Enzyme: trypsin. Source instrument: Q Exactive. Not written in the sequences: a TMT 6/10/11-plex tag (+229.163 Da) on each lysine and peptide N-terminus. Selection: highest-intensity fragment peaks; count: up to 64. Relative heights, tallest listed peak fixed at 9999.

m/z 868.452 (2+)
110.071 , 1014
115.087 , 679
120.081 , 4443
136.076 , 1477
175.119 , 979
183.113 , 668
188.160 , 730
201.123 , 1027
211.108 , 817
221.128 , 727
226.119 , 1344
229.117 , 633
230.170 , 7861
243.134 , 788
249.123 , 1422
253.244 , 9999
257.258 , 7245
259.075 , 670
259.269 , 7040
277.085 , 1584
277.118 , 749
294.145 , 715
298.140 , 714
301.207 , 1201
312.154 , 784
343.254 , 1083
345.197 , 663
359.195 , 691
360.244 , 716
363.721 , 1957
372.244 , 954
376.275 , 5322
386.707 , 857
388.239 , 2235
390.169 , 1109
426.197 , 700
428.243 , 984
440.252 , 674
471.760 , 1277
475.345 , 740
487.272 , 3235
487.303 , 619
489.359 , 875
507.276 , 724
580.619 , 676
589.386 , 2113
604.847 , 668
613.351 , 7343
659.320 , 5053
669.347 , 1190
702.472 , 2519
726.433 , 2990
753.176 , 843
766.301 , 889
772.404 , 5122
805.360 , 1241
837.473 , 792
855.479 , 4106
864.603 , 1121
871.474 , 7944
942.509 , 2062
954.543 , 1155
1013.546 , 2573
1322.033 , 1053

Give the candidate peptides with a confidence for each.
AAN(deam)GDIVAAIM(ox)ELTT (confidence 0.99)

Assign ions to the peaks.
871.474 b7, 230.170 cleaved tag, 772.404 b6, 659.320 b5, 487.272 b3, 1013.546 b9, 942.509 b8, 301.207 b1, 390.169 int IM(ox)E, 372.244 b2

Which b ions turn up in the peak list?
b1, b2, b3, b5, b6, b7, b8 and b9.

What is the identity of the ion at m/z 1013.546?
The peak at m/z 1013.546 belongs to b9, i.e. the first 9 residues (AANGDIVAA), charge 1+.

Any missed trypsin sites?
No site was missed.